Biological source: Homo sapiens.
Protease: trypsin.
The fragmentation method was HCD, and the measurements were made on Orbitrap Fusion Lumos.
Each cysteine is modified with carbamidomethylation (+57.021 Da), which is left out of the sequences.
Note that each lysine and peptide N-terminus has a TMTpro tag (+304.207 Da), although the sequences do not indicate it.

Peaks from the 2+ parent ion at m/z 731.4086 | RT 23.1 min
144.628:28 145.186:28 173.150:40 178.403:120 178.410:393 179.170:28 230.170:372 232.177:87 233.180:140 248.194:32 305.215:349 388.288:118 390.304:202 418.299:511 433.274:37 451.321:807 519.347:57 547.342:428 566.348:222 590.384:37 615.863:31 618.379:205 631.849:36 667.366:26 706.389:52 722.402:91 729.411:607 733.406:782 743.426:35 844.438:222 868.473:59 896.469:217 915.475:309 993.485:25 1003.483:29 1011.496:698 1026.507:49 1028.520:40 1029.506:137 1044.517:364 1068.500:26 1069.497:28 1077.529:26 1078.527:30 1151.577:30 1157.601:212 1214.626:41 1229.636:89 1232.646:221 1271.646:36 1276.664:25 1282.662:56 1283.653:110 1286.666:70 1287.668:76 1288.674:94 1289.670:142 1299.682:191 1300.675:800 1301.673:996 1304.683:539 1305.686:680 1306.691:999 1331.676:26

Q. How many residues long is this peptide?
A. A total of 7 residues.

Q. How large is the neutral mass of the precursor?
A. Multiplying (m/z − 1.00728) by 2 gives a neutral mass of 1460.803 Da.

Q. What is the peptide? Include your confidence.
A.
1. LEADYDK (99%)

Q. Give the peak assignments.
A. cleaved tag (305.215); a1 (390.304); b1 (418.299); y1 (451.321); a2 (519.347); b2 (547.342); y2 (566.348); a3 (590.384); b3 (618.379); prec-H2O++ (722.402); y3 (729.411); b4 (733.406); y4 (844.438); a5 (868.473); b5 (896.469); y5 (915.475); b6-H2O (993.485); b6 (1011.496); y6-H2O (1026.507); y6 (1044.517)

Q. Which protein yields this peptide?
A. Regulator of nonsense transcripts 1 (UPF1, Q92900), residues 312 to 318.

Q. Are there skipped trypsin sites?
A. None present.

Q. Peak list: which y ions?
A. y1, y2, y3, y4, y5 and y6.